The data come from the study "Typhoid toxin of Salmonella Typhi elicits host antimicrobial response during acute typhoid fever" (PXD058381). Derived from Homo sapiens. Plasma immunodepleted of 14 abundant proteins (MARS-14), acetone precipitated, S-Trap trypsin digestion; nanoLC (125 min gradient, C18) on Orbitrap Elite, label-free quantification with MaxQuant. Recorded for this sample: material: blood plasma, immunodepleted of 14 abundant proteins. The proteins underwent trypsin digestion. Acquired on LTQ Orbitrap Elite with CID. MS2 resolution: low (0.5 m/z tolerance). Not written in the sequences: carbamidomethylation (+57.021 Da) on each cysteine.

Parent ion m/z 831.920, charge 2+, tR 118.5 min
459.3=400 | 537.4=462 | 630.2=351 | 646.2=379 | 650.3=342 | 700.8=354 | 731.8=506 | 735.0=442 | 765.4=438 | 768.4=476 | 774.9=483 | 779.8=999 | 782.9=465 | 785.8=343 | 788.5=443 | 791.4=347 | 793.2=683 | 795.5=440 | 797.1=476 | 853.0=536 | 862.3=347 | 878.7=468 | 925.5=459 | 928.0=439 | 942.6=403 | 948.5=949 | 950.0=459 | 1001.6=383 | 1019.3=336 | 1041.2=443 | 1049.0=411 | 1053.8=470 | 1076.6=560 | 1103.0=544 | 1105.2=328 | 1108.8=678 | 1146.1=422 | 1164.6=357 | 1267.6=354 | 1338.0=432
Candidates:
1. [Formyl]-SELTQQLNALFQDK: 35%
Observed mass: 1661.825 Da
Annotated peaks: [(537.4, "y(4)"), (650.3, "y(5)"), (948.5, "y(8)"), (1076.6, "y(9)"), (459.3, "b(4)"), (942.6, "b(8)")]